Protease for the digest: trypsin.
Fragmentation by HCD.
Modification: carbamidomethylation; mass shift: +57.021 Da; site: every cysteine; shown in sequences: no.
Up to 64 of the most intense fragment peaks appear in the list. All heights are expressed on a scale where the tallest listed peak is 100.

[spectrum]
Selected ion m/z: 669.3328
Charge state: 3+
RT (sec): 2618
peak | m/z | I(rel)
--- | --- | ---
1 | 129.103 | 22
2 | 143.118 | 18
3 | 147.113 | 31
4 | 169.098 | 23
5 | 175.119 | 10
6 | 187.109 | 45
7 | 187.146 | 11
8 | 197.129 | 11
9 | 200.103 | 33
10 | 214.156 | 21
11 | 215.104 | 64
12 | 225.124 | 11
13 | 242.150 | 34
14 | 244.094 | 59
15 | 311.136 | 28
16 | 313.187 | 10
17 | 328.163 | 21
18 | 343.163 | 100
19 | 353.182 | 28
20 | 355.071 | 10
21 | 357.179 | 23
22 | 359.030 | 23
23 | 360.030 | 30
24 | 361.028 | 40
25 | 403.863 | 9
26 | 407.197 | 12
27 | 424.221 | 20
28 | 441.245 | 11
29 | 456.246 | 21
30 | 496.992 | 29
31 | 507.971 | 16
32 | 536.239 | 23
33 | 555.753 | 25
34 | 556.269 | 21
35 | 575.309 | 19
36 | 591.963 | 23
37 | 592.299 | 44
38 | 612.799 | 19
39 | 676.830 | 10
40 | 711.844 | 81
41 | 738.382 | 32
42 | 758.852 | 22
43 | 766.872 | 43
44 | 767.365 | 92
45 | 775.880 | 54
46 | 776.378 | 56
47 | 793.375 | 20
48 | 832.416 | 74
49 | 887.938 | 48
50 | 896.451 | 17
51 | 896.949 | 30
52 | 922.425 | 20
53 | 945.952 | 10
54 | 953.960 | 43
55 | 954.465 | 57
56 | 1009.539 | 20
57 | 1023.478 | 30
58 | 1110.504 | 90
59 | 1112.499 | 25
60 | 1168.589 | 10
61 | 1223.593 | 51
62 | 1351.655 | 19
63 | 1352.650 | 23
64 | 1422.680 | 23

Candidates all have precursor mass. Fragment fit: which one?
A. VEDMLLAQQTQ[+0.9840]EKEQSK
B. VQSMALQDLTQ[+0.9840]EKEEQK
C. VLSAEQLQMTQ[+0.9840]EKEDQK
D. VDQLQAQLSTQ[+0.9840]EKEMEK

Answer: D (VDQLQAQLSTQ[+0.9840]EKEMEK).

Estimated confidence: very strong
What each peak is: b3+ 343.163 | y13-NH3++ 767.365 | y9+ 1110.504 | y12++ 711.844 | y14++ 832.416 | b2+ 215.104 | DQ internal 244.094 | y16++ iso1 954.465 | y13++ iso1 776.378 | y13++ 775.880 | y10+ 1223.593 | y15-NH3++ 887.938 | a2+ 187.109 | y16++ 953.960 | y13-H2O++ 766.872 | QL internal 242.150 | QA internal 200.103 | y1+ 147.113 | y8+ 1023.478 | y15++ iso1 896.949 | y9++ 555.753 | y12+ 1422.680 | y4+ 536.239 | DQL internal 357.179 | y11+ iso1 1352.650 | y1-H2O+ 129.103 | QL-CO internal 214.156 | b4+ 456.246 | QAQ internal 328.163 | y7+ 922.425 | y6+ 793.375 | y11+ 1351.655 | y15++ 896.451 | y3+ 407.197 | QLQA internal 441.245 | LQA internal 313.187